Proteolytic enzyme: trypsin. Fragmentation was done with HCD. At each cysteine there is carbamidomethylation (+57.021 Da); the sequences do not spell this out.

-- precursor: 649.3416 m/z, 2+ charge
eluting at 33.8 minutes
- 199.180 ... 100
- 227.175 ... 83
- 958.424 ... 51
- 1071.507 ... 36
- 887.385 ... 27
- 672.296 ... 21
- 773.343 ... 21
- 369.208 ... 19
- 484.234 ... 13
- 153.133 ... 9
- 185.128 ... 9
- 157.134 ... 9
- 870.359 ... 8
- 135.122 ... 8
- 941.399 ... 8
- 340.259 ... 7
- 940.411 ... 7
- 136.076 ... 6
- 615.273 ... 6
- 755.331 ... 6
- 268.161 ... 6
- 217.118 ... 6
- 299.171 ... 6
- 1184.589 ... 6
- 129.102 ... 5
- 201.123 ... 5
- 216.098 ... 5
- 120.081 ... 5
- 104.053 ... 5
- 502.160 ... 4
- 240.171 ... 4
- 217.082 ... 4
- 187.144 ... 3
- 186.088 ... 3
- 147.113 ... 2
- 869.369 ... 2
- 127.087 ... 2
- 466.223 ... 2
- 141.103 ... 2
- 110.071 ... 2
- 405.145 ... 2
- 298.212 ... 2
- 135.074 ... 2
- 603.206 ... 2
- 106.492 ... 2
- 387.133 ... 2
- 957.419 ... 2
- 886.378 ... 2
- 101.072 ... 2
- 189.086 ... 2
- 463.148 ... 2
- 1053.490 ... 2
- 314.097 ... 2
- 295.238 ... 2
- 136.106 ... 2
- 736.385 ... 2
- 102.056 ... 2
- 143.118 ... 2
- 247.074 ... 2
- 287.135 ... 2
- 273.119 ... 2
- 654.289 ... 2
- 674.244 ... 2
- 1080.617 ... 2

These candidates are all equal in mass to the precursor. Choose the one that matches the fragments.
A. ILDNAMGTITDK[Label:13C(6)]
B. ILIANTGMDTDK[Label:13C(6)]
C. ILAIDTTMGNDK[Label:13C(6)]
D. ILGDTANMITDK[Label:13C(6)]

Answer: B

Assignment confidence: firm
Peak labels: 104.05 -> immonium M, 135.12 -> y1-H2O, 136.11 -> y1-NH3, 153.13 -> y1, 157.13 -> int IA-CO, 185.13 -> int IA, 186.09 -> int AN, 189.09 -> int DT-CO, 199.18 -> a2, 216.10 -> int NT, 217.08 -> int DT, 227.18 -> b2, 247.07 -> int MD, 268.16 -> y2, 273.12 -> int NTG, 287.14 -> int ANT, 298.21 -> int LIA, 299.17 -> int IAN, 340.26 -> b3, 369.21 -> y3, 405.15 -> int TGMD, 463.15 -> int MDTD, 466.22 -> y4-H2O, 484.23 -> y4, 615.27 -> y5, 654.29 -> y6-H2O, 672.30 -> y6, 755.33 -> y7-H2O, 773.34 -> y7, 869.37 -> y8-H2O, 870.36 -> y8-NH3, 887.39 -> y8, 940.41 -> y9-H2O, 941.40 -> y9-NH3, 958.42 -> y9, 1053.49 -> y10-H2O, 1071.51 -> y10, 1184.59 -> y11